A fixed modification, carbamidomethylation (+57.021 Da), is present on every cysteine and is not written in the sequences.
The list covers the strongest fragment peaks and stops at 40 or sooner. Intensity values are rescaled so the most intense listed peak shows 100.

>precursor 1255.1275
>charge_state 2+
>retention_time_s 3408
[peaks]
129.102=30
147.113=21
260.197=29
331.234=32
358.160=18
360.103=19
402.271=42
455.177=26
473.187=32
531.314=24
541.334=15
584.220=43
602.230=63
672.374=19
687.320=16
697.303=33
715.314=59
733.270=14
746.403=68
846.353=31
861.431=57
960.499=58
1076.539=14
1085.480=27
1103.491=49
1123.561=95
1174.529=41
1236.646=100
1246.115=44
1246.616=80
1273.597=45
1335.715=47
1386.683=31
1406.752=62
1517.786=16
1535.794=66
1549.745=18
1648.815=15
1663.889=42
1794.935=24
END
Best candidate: ELDDELMKEAVLYVDSQEAALK
How sure: confident
Calculated monoisotopic mass: 2508.2305 Da | Intensity explained: 97% | Bonds covered: 18 of 21 | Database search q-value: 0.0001 | Protein match: Ketimine reductase mu-crystallin (CRYM, Q14894)
Ions assigned: 129.102 y1-H2O; 147.113 y1; 260.197 y2; 331.234 y3; 358.160 b3; 360.103 DDE internal; 402.271 y4; 455.177 b4-H2O; 473.187 b4; 531.314 y5; 584.220 b5-H2O; 602.230 b5; 687.320 a6; 697.303 b6-H2O; 715.314 b6; 746.403 y7; 846.353 b7; 861.431 y8; 960.499 y9; 1076.539 y19++; 1085.480 b9-H2O; 1103.491 b9; 1123.561 y10; 1174.529 b10; 1236.646 y11; 1246.115 precursor-H2O++; 1246.616 precursor-NH3++; 1273.597 b11; 1335.715 y12; 1386.683 b12; 1406.752 y13; 1517.786 y14-H2O; 1535.794 y14; 1549.745 b13; 1648.815 b14; 1663.889 y15; 1794.935 y16

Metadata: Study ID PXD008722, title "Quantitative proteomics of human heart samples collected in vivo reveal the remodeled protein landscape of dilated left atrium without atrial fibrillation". The sample was obtained from Homo sapiens. The sample: material: right atrium biopsy; clinical group: mitral valve regurgitation; fraction: 7. The protease here was trypsin. Acquired on Q Exactive with HCD.